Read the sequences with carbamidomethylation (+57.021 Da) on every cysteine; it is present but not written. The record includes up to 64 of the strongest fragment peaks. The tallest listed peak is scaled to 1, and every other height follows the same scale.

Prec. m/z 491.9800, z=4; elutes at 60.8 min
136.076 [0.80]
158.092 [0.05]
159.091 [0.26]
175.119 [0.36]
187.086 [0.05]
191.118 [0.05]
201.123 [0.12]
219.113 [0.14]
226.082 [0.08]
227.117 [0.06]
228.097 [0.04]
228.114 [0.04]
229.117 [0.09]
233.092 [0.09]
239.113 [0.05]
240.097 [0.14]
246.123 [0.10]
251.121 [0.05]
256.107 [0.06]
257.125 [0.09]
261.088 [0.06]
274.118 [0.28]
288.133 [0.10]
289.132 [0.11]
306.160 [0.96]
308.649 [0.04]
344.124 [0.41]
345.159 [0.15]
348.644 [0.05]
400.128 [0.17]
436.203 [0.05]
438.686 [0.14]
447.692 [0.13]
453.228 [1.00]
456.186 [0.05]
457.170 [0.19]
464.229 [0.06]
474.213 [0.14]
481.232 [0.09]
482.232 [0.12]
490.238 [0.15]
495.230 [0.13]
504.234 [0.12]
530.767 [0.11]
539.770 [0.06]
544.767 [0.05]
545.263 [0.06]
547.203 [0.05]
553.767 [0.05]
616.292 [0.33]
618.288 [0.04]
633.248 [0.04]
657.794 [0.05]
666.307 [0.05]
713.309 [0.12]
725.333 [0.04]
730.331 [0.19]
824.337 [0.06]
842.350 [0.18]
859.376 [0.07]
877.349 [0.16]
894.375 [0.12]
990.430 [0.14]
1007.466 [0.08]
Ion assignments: y1 (175.119), y2 (306.160), y3 (453.228), y3++ (227.117), y4 (616.292), y4++ (308.649), y5 (730.331), y6 (859.376), b2 (257.125), b7 (894.375), b7++ (447.692), b8 (1007.466), b8++ (504.234), b9++ (553.767), b10++ (618.288), y1-NH3 (158.092), y2-NH3 (289.132), y3-NH3 (436.203), y5-NH3 (713.309), y6-NH3 (842.350), b2-H2O (239.113), b2-NH3 (240.097), b3-NH3 (400.128), b5-H2O (633.248), b7-NH3 (877.349), b7-H2O++ (438.686), b8-NH3 (990.430), b8-H2O++ (495.230), b9-H2O++ (544.767), b11-H2O++ (666.307), int. DI-CO (201.123), int. DI (229.117), Y immonium (136.076)
Proposed peptide: QQCFSKDIVENYFMR (prob. 99%)
Modifications: only the fixed ones | Molecular formula: C86H129N23O26S2 | Precursor mass error: -0.6 ppm | Backbone bonds with an ion: 9 of 14 | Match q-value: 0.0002

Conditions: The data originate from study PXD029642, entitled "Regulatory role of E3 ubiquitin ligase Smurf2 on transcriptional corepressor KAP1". Sample: Homo sapiens. Proteins were subjected to digestion with trypsin. Acquisition: HCD on Q Exactive.